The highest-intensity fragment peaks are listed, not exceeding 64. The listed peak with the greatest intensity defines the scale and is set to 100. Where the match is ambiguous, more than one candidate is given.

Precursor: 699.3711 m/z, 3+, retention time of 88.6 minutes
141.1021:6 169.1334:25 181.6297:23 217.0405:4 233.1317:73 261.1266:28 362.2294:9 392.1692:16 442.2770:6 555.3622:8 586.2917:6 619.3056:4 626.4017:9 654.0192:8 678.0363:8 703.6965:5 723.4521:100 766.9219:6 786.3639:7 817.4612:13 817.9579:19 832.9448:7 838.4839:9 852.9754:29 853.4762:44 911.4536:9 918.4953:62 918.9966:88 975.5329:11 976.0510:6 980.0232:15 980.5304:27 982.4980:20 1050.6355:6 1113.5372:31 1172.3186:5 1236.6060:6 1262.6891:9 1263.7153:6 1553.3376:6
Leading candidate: M[Oxidation]IMATNRPDVLDPALLRPG
How sure: 0.99
Not ruled out: none close
Modified residues: oxidation on M1; Chemical formula: C90H154N26O27S2; Calculated mass: 2095.0918 Da; Precursor error: -0.2 ppm; Intensity explained: 69%; Bond coverage: 10 of 18; Termini: one end was not made by the enzyme; Residues the ladder does not order: M1-I2, N6-D9, V10-L11, L16-G19
Fragment matches: a2 (233.1317), b2 (261.1266), y7++ (362.2294), b3 (392.1692), y4 (442.2770), y5 (555.3622), y6 (626.4017), precursor-CH4SO+++ (678.0363), y7 (723.4521), y14++ (766.9219), y15++ (817.4612), y15++ isotope (817.9579), y8 (838.4839), y16++ (852.9754), y16++ isotope (853.4762), y17++ (918.4953), y17++ isotope (918.9966), y10 (1050.6355)

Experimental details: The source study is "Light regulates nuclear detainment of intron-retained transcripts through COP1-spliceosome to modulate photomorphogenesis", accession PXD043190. Species: Arabidopsis thaliana. Experimental condition: genotype: DCS3 overexpression (HA tag); treatment: immunoprecipitation bait DCS3 (HA tag). The digestion used trypsin. MS2 spectra: HCD, acquired on Orbitrap Fusion.